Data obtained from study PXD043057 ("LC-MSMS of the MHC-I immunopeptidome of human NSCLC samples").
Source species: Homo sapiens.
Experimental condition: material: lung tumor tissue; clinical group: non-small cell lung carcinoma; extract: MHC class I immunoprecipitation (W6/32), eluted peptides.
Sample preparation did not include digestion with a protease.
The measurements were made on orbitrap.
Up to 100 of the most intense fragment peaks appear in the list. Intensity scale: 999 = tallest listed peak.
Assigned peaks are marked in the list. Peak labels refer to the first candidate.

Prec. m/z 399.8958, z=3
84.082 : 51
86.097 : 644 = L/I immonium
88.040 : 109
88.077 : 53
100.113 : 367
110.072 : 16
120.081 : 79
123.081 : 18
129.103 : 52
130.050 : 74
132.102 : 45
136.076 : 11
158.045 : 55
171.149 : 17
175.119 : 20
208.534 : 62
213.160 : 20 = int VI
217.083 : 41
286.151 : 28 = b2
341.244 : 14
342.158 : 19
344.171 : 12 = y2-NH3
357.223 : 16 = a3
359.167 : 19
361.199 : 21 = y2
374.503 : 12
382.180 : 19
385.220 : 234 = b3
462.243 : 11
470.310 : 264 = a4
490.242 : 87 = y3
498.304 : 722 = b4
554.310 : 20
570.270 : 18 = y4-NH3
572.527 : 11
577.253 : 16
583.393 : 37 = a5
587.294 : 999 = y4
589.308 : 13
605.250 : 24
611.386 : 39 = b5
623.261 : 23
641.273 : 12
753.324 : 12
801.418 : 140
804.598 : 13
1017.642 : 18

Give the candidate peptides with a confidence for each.
  REVILPERW 99%

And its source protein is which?
Beta-glucuronidase (GUSB, P08236), residues 103 to 111.

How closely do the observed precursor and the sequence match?
Against the calculated m/z of 399.8961, the error is -0.9 ppm.